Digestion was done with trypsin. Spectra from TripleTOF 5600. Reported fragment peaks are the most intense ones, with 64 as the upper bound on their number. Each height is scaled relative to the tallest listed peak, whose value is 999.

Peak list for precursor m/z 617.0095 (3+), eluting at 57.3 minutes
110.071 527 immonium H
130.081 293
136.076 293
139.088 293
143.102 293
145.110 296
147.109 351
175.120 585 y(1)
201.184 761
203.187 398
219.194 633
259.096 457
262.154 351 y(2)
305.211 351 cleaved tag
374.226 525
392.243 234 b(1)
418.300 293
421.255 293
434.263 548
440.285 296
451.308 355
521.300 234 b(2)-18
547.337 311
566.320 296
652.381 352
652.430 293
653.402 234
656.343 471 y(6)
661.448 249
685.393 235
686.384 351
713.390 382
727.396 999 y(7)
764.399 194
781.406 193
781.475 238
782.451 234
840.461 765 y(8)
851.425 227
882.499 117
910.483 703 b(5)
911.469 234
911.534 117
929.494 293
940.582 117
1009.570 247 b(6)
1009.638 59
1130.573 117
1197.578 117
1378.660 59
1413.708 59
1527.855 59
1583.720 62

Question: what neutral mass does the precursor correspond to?
The calculation (m/z − 1.00728) × 3 returns 1848.007 Da.

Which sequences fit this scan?
(+304.21)-SFLEEVLASGLHSR
Conf.: confident